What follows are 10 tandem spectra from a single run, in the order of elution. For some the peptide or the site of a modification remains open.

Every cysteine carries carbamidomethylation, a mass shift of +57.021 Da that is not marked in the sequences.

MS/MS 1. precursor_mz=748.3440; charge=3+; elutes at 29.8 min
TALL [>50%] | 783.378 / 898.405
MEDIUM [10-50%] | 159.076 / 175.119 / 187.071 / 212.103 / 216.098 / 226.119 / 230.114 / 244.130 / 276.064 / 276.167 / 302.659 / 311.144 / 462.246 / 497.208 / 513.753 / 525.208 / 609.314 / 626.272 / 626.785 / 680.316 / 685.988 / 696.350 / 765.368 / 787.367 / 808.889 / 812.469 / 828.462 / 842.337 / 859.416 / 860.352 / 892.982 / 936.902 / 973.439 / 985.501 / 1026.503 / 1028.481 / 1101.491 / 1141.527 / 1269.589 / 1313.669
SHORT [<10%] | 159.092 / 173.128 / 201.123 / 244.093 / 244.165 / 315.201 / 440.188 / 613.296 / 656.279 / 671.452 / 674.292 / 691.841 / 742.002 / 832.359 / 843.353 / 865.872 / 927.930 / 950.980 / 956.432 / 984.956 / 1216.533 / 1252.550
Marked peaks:
mz,ion
159.076,a2
159.092,Imm-W
175.119,y1
187.071,b2
216.098,int. QD-CO
244.093,int. QD
244.130,int. DK
276.167,y2
462.246,y3
497.208,a6
513.753,y8++
525.208,b6
609.314,y4
626.785,y10-NH3++
685.988,y18+++
691.841,y11++
696.350,y5
742.002,precursor-H2O+++
765.368,y12++
783.378,y6
808.889,y13++
832.359,a9
842.337,b9-H2O
859.416,y14++
860.352,b9
898.405,y7
927.930,y15++
973.439,b10
984.956,y17++
1026.503,y8
1028.481,y18++
1101.491,b11
1141.527,y9
1216.533,b12
1252.550,y10-NH3
1269.589,y10
Proposed peptides: {"GESGGHTSFLQDKDSSFWTR at M+1": "firm, 99%"}
Precursor neutral mass: 2242.010 Da (M+1 peak)

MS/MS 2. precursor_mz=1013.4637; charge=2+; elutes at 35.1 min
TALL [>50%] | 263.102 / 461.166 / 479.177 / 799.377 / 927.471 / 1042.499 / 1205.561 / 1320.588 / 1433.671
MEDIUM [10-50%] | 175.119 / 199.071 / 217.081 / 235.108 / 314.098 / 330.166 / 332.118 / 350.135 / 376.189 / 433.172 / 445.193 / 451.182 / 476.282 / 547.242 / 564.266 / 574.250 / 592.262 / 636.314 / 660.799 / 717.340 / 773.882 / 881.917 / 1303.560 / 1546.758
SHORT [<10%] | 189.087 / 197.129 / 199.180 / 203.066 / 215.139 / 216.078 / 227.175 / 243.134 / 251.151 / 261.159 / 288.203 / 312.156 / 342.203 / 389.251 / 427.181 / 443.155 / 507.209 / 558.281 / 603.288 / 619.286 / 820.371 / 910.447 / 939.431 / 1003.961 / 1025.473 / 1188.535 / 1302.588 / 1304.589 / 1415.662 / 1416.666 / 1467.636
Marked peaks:
mz,ion
175.119,y1
189.087,int. ST
197.129,int. TL-H2O
199.071,int. SE-H2O
199.180,int. IL-CO
203.066,int. DS
215.139,int. TL
217.081,int. SE
227.175,int. IL
235.108,a2
243.134,int. EI
263.102,b2
288.203,y2
312.156,int. SEI-H2O
330.166,int. SEI
342.203,int. ILD
350.135,b3
389.251,y3
445.193,int. DSEI
451.182,a4
461.166,b4-H2O
476.282,y4
479.177,b4
507.209,int. LDYD
564.266,a5
574.250,b5-H2O
592.262,b5
603.288,y9++
619.286,y5-NH3
636.314,y5
660.799,y10++
717.340,y11++
773.882,y12++
799.377,y6
820.371,b7
881.917,y14++
910.447,y7-NH3
927.471,y7
939.431,y15++
1003.961,precursor-H2O++
1025.473,y8-NH3
1042.499,y8
1188.535,y9-NH3
1205.561,y9
1302.588,y10-H2O
1303.560,y10-NH3
1320.588,y10
1415.662,y11-H2O
1416.666,y11-H2O M+1
1433.671,y11
1546.758,y12
Proposed peptides: {"FDSEILDYDKYCSTLR at M+1": "firm, 99%"}
Precursor neutral mass: 2024.913 Da (M+1 peak)

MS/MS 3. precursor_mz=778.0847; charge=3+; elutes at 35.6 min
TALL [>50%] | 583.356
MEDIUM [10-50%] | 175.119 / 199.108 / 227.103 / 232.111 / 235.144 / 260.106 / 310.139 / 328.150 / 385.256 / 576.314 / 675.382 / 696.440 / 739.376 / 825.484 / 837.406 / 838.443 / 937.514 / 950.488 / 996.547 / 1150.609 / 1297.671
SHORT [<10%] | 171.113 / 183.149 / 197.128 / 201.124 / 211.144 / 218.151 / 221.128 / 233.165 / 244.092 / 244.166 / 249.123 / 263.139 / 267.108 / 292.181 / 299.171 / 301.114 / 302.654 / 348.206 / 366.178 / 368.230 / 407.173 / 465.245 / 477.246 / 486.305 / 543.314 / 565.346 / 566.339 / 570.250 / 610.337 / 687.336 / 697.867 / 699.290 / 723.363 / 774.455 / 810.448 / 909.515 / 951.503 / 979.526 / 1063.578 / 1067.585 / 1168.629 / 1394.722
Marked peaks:
mz,ion
171.113,int. PT-CO
175.119,y1
183.149,int. PL-CO
197.128,int. VP
199.108,int. PT
211.144,int. PL
227.103,int. PE
235.144,a2
244.092,int. NE
263.139,b2
267.108,int. HE
292.181,y5++
301.114,int. GNE
310.139,int. PET-H2O
328.150,int. PET
366.178,int. HEV
368.230,y3-NH3
385.256,y3
465.245,int. HEVV
477.246,int. PLHE
486.305,y4
565.346,y5-H2O
570.250,int. PETAGN
576.314,int. PLHEV
583.356,y5
610.337,b5
675.382,int. PLHEVV
696.440,y6
697.867,y13++
739.376,b6
810.448,a7
825.484,y7
838.443,b7
909.515,a8
937.514,b8
979.526,y9-NH3
996.547,y9
1067.585,y10
1168.629,y11
1297.671,y12
1394.722,y13
Proposed peptides: {"VYPLHEVVPETAGNELPTPIR at M+1": "firm, 99%"}
Precursor neutral mass: 2331.232 Da (M+1 peak)

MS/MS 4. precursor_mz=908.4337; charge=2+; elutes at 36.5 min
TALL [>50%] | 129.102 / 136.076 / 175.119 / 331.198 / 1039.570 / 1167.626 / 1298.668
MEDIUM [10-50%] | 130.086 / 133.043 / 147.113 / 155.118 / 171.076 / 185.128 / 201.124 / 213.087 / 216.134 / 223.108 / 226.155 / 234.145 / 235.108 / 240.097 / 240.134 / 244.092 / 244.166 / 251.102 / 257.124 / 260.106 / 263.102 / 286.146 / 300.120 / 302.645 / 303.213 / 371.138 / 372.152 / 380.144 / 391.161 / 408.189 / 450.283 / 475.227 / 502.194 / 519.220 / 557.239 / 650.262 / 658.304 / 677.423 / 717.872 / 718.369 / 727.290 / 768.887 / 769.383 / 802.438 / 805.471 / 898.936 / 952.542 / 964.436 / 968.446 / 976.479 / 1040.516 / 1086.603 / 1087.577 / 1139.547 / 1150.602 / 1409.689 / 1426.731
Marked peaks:
mz,ion
129.102,y1-H2O
130.086,y1-NH3
147.113,y1
171.076,b2-H2O
216.134,y2-H2O
234.145,y2
300.120,b3-H2O
331.198,y3
658.304,b7-H2O
968.446,y8
Proposed peptides: {"TSETGSLVADFDM[Oxidation]IPSK at M+2": "fair, 70%"}
Precursor neutral mass: 1814.853 Da (M+2 peak)

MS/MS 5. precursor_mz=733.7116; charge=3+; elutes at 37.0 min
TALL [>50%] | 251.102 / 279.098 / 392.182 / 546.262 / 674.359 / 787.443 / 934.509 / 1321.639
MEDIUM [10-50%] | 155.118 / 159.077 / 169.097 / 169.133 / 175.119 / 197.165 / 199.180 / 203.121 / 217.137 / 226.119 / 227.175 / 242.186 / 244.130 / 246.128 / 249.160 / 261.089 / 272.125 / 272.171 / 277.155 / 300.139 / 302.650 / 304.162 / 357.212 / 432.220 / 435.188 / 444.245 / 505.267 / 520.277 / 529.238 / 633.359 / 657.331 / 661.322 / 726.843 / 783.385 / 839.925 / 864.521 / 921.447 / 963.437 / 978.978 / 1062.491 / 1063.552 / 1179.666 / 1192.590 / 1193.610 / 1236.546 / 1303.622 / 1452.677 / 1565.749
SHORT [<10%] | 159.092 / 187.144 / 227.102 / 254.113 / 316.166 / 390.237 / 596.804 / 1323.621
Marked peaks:
mz,ion
175.119,y1
199.180,int. LL-CO
227.175,int. LL
242.186,b2
244.130,int. KD
249.160,int. YL-CO
251.102,int. DY-CO
261.089,int. ME
277.155,int. YL
279.098,int. DY
304.162,y2
357.212,b3
390.237,int. YLL
392.182,int. DYL
432.220,y3
505.267,int. DYLL
520.277,b4
529.238,y4-NH3
546.262,y4
596.804,y9++
633.359,b5
657.331,y5-NH3
661.322,y10++
674.359,y5
726.843,y11++
783.385,y12++
787.443,y6
839.925,y13++
934.509,y7
978.978,y15++
1063.552,y8
1192.590,y9
1303.622,y10-H2O
1321.639,y10
1452.677,y11
1565.749,y12
Proposed peptides: {"IKDYLLMEEEFIKNQER at M+1": "firm, 99%"}
Precursor neutral mass: 2198.113 Da (M+1 peak)

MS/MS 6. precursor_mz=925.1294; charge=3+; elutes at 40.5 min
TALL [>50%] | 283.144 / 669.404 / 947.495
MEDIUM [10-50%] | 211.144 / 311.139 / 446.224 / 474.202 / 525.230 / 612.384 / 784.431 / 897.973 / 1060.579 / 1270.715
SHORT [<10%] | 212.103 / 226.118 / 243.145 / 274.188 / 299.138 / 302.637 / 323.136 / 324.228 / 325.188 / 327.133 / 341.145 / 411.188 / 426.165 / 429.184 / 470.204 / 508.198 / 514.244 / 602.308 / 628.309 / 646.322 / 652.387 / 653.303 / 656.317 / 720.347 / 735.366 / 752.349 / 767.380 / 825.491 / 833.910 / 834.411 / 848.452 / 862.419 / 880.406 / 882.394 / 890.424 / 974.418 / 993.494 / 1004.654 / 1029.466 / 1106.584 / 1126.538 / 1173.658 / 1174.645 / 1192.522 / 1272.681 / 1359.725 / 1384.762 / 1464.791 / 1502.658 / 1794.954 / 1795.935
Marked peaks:
mz,ion
211.144,int. PL
212.103,int. NP
226.118,int. PQ
243.145,int. NK
274.188,y2
283.144,a2
299.138,int. YY-CO
311.139,b2
323.136,int. ENP-H2O
324.228,int. PLL
325.188,int. NPL
327.133,int. YY
341.145,int. ENP
411.188,int. PPSE
426.165,int. YFD
474.202,b3
525.230,int. PPSEN
612.384,y5
669.404,y6
784.431,y7
897.973,y16++
947.495,y8
1060.579,y9
1173.658,y10
1270.715,y11
1384.762,y12
1502.658,b12
Proposed peptides: {"FYYFDNKPPSENPLLYDGPQIVR at M+1": "firm, 99%"}
Precursor neutral mass: 2772.366 Da (M+1 peak)

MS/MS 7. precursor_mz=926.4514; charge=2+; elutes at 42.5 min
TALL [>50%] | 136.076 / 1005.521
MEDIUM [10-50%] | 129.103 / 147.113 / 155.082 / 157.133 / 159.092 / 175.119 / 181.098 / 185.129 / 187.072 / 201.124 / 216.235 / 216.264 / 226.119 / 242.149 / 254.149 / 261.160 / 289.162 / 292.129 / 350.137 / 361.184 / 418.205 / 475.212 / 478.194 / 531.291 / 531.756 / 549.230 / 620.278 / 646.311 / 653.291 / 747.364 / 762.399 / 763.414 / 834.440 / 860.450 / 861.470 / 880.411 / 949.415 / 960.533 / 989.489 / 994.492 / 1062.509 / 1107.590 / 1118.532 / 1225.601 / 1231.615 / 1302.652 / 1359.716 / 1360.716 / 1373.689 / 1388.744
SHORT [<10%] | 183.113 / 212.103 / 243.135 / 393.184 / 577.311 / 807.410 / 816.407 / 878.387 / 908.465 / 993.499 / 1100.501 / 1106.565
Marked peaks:
mz,ion
136.076,Imm-Y
157.133,int. AL-CO
175.119,y1
185.129,int. AL
187.072,b2
243.135,int. LE
289.162,y2
292.129,int. YQ
350.137,b3
418.205,y3
478.194,b4
531.291,y4
549.230,b5
646.311,y5
747.364,y6
860.450,y7
989.489,y8
1118.532,y9
1231.615,y10
1302.652,y11
1373.689,y12
Proposed peptides: {"ADYQAALEEITDLENR at M+1": "good, 90%"}
Precursor neutral mass: 1850.888 Da (M+1 peak)

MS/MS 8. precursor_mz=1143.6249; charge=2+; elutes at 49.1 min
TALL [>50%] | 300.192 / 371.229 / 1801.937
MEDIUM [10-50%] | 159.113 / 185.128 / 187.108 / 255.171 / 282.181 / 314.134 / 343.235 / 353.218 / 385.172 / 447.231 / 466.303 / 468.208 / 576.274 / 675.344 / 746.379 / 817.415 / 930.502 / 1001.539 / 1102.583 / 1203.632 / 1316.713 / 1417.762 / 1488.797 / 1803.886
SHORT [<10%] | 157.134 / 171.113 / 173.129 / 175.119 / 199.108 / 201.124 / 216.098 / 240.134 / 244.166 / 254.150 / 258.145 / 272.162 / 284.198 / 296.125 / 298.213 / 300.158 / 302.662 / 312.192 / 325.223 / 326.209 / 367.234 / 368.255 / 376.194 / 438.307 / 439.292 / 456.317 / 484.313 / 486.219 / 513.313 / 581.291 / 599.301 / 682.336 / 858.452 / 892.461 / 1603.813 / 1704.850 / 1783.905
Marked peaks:
mz,ion
157.134,int. LA-CO
159.113,a2
171.113,int. AV
175.119,y1
185.128,int. LA
187.108,b2
199.108,int. PT
282.181,b3-H2O
284.198,int. VLA
296.125,int. PTD-H2O
298.213,int. LAL
300.192,b3
312.192,int. LPT
314.134,int. PTD
343.235,a4
353.218,b4-H2O
371.229,b4
376.194,y3
385.172,int. PTDA
447.231,y4
456.317,a5
466.303,b5-H2O
484.313,b5
486.219,int. PTDAT
576.274,y5
599.301,int. PTDATL
675.344,y6
746.379,y7
817.415,y8
892.461,y18-H2O++
930.502,y9
1001.539,y10
1102.583,y11
1203.632,y12
1316.713,y13
1417.762,y14
1488.797,y15
1603.813,y16
1783.905,y18-H2O
1801.937,y18
Proposed peptides: {"SVLALPTDATLTTAIAAVEASNR at M+1": "firm, 99%"}
Precursor neutral mass: 2285.235 Da (M+1 peak)

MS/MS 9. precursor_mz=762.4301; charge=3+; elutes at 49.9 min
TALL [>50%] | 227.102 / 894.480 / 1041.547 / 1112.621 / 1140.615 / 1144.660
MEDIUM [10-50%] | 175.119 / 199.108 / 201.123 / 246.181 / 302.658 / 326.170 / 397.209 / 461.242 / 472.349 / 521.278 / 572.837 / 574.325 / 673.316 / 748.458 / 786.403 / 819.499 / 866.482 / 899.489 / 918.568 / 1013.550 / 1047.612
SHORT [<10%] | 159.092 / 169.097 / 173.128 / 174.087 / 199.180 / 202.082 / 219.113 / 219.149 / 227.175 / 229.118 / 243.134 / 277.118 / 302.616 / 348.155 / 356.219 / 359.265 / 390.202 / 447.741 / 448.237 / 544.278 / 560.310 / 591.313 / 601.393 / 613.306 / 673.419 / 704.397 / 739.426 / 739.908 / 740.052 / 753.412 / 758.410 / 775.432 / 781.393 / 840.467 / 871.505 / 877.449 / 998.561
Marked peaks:
mz,ion
169.097,int. PA
174.087,a2
199.108,int. PE-CO
199.180,int. LL-CO
201.123,int. EV-CO
202.082,b2
219.113,int. AF
227.102,int. PE
227.175,int. LL
229.118,int. EV
243.134,int. EL
246.181,y2
277.118,int. FE
326.170,int. VPE
348.155,int. AFE
356.219,int. ELL
359.265,y3
390.202,int. FEL
397.209,int. PEVA
447.741,b9++
461.242,int. AFEL
472.349,y4
521.278,b10++
544.278,int. PEVAF
572.837,y10++
601.393,y5
613.306,b6
673.316,int. PEVAFE
748.458,y6
781.393,b8
819.499,y7
866.482,a9
877.449,b9-NH3
894.480,b9
918.568,y8
1013.550,a10
1041.547,b10
1047.612,y9
1112.621,a11
1140.615,b11
1144.660,y10
Proposed peptides: {"NSTGPRPALFVPEVAFELLVK at M+1": "firm, 99%"}
Precursor neutral mass: 2284.268 Da (M+1 peak)

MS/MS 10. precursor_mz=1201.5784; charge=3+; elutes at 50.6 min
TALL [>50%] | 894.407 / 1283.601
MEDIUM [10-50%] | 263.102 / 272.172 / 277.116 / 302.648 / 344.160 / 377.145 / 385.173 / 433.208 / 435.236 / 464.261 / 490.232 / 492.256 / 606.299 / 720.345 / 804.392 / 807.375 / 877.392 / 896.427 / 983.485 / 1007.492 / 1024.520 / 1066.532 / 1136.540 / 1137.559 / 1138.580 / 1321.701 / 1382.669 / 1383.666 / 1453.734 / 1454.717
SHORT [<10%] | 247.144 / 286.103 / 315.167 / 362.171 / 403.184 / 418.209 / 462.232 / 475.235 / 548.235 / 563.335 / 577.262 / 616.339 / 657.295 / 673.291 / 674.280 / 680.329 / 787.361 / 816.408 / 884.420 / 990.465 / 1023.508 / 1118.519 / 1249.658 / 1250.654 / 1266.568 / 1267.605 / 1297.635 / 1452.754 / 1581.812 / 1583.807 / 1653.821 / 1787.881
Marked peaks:
mz,ion
247.144,int. VF
263.102,b2
277.116,int. FE
315.167,int. NLS
344.160,int. PTY-H2O
362.171,int. PTY
377.145,b3
418.209,y3-NH3
433.208,int. PTYA
435.236,y3
462.232,a4
475.235,y4-NH3
490.232,b4
492.256,y4
577.262,b5
606.299,y5
673.291,b6-H2O
674.280,b6-NH3
720.345,y6
787.361,b7-NH3
804.392,b7
807.375,y7
877.392,y8-NH3
894.407,y8
990.465,y9-NH3
1007.492,y9
1118.519,y10-H2O
1136.540,y10
1266.568,y11-NH3
1283.601,y11
1382.669,y12
1383.666,y12 M+1
1787.881,b16
Proposed peptides: {"DFNLSNIVN[Deamidated]IHVFASDPTYAVFEISSNNGPYR at M+1": "fair, 75%", "DFNLSNIVNIHVFASDPTYAVFEISSNNGPYR at M+2": "speculative, 10%"}
Precursor neutral mass: 3601.713 Da (M+1 peak)

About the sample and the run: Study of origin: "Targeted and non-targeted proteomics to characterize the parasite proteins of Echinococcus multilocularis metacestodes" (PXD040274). The specimen is from Echinococcus multilocularis. Sample conditions: material: metacestode vesicle tissue; method: nanoLC C18, Q Exactive, data-dependent label-free. Proteolytic enzyme: trypsin. Tandem mass spectra were obtained by HCD.